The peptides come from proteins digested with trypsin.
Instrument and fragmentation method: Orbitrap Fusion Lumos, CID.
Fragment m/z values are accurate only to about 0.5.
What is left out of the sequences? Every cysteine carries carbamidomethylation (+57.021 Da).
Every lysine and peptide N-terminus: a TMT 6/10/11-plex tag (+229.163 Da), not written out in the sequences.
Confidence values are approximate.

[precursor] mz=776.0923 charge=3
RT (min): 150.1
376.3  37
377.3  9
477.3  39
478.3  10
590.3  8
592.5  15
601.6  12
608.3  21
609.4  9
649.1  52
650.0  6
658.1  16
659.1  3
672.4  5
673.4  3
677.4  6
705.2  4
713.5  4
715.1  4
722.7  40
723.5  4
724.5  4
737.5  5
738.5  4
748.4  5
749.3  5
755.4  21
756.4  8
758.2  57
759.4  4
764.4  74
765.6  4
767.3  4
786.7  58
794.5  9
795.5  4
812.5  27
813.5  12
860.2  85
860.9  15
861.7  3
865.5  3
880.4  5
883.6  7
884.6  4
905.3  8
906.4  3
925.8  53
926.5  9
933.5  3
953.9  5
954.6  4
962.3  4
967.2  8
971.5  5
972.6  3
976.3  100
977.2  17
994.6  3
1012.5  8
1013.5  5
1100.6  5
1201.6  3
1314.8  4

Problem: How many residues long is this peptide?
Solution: 17 residues.

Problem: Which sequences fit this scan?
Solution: {"ALEEVSIETIEAGFMTK": 0.99}

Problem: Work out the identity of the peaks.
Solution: y(1) = 376.3, y(1) 13C = 377.3, y(2) = 477.3, y(2) 13C = 478.3, y(3)-H2O = 590.3, b(9)-H2O++ = 592.5, b(9)++ = 601.6, y(3) = 608.3, y(3) 13C = 609.4, b(10)-H2O++ = 649.1, b(10)++ = 658.1, b(4) = 672.4, b(11)-H2O++ = 713.5, b(11)++ = 722.7, y(4)-H2O = 737.5, y(4) = 755.4, y(4) 13C = 756.4, b(12)++ = 758.2, b(13)++ = 786.7, y(5)-H2O = 794.5, y(5) = 812.5, y(5) 13C = 813.5, b(14)++ = 860.2, y(6)-H2O = 865.5, b(15)++ = 925.8, b(7) = 971.5, b(7) 13C = 972.6, b(16)++ = 976.3, y(7)-H2O = 994.6, y(7) = 1012.5, b(8) = 1100.6, b(9) = 1201.6, b(10) = 1314.8

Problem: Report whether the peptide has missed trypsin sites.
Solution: The peptide contains none.

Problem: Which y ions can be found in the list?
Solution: y1, y2, y3, y4, y5 and y7.

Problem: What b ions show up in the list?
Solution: b4, b7, b8, b9, b10, b11, b12, b13, b14, b15 and b16.

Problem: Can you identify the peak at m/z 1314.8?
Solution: The peak at m/z 1314.8 comes from b(10), that is, the first 10 residues (ALEEVSIETI), charge 1+.